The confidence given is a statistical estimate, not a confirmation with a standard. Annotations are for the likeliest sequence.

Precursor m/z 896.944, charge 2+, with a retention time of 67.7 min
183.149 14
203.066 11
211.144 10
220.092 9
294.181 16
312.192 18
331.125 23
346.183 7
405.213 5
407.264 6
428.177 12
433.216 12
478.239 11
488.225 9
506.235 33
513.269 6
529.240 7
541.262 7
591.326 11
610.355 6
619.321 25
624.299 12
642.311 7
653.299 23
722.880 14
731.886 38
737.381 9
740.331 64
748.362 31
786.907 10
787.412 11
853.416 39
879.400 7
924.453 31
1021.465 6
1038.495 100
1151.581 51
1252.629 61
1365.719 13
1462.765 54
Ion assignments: 346.183 = y4, 433.216 = y5, 653.299 = y7, 740.331 = y8, 853.416 = y9, 924.453 = y10, 1038.495 = y11, 1151.581 = y12, 1252.629 = y13, 1365.719 = y14, 1462.765 = y15, 731.886 = y15(2+), 203.066 = b2, 331.125 = b3, 428.177 = b4, 541.262 = b5, 642.311 = b6, 1021.465 = y11-17, 722.880 = y15-18(2+), 786.907 = y16-18(2+), 624.299 = b6-18, 737.381 = b7-18, 513.269 = a5, 183.149 = int(PL-28), 211.144 = int(PL), 294.181 = int(PLT-18), 312.192 = int(PLT), 610.355 = int(PLTINA), 787.412 = y16-18(2+) 13C
Putative peptide: SDQPLTINAISGYSGGGR
Conf.: almost certain, 99%
Mods: none | Theoretical neutral mass: 1791.8751 Da | Backbone bonds with an ion: 12 of 17 | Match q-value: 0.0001 | Protein match: N-acetyl-gamma-glutamyl-phosphate reductase (argC, A0A3G8M4K8) | Location: 144-161

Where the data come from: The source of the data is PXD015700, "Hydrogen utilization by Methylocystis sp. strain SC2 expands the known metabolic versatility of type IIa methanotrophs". The origin of the sample is Methylocystis hydrogenophila. Conditions of this sample: strain: SC2; material: cells. Proteins were subjected to digestion with trypsin. These spectra were measured on Q Exactive.